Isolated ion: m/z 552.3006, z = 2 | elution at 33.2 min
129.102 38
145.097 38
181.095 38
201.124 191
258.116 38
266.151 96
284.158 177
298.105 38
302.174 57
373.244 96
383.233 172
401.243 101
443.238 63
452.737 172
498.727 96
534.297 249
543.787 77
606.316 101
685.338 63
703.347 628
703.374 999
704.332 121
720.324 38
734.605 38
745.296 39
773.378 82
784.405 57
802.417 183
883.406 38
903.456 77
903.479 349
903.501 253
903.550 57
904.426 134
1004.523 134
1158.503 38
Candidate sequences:
1. VTTVPDGSTVK - 99%
Formula: C47H82N12O18
Calculated monoisotopic mass: 1102.5870 Da
Precursor error: -0.3 ppm
Backbone bonds with an ion: 5 of 10
Protein: Member Ras oncogene family RAB18A (D915_005091, A0A4E0RC78)
Location: 51-61
Measured neutral mass: 1102.587 Da
Order taken from the database: D6-K11
Annotated peaks: y6 = 606.316; y7 = 703.374; y8 = 802.417; y9 = 903.479; y10 = 1004.523; b2 = 201.124; b3 = 302.174; b4 = 401.243; y1-H2O = 129.102; y8-H2O = 784.405; y9-H2O++ = 443.238; b3-H2O = 284.158; b4-H2O = 383.233; a4 = 373.244; prec-NH3++ = 543.787

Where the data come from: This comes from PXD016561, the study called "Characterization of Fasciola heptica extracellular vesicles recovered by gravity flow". Taxonomy: Fasciola hepatica. Conditions of this sample: material: extracellular vesicles from excretory-secretory products; time: adult stage, 5 h culture; extract: gravity flow dialysis isolation. Cleavage enzyme: trypsin.